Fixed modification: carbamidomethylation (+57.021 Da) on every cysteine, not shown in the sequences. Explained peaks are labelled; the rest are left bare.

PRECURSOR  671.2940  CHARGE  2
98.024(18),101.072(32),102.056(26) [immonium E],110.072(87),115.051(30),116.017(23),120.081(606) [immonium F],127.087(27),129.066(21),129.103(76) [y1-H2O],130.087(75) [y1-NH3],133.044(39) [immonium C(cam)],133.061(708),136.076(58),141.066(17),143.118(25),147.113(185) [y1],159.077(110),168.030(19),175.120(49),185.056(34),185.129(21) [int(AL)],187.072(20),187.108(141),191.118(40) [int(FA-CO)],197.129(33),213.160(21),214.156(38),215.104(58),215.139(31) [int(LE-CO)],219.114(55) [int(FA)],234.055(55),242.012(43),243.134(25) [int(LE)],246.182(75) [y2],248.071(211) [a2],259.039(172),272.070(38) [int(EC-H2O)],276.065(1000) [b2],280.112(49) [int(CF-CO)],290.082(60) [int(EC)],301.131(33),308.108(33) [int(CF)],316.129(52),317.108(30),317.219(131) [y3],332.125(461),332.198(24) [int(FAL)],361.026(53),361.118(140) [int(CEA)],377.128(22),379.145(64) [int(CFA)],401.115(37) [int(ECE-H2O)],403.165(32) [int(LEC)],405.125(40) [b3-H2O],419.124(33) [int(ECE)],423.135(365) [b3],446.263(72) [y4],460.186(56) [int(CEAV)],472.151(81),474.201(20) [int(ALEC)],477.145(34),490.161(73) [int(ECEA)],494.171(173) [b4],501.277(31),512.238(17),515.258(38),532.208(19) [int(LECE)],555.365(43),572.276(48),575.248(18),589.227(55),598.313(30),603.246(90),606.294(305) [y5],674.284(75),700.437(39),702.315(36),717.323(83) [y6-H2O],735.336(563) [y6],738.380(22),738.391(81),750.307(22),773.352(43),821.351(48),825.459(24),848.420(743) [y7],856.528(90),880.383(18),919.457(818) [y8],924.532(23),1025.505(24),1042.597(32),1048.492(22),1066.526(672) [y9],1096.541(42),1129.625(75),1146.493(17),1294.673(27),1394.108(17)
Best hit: DCFALECEAVK
P(correct): 0.99
Mods: only the fixed ones | Chemical formula: C56H88N14O20S2 | Calculated mass: 1340.5741 Da | Precursor mass error: -0.5 ppm | Bonds covered: 9 of 10 | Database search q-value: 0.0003 | Observed mass: 1340.573 Da

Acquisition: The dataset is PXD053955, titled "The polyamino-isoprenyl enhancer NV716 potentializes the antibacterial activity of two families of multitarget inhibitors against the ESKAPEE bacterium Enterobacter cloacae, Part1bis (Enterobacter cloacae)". The sample is from Enterobacter cloacae. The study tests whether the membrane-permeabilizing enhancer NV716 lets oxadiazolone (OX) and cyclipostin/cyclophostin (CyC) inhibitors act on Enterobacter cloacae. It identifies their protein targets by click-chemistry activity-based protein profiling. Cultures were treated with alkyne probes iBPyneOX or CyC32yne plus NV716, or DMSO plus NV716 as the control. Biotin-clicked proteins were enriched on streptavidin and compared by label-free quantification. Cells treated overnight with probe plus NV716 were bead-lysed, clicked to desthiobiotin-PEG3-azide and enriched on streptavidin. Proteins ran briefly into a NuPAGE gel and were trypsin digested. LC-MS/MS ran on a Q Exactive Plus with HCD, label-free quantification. Sample conditions: strain: ATCC 23355; material: cell lysate; extract: streptavidin enrichment of click-labelled proteins. Proteins were subjected to digestion with trypsin. Data were collected on Q Exactive Plus. Fragment peaks have been charge-reduced to 1+ wherever their charge could be determined.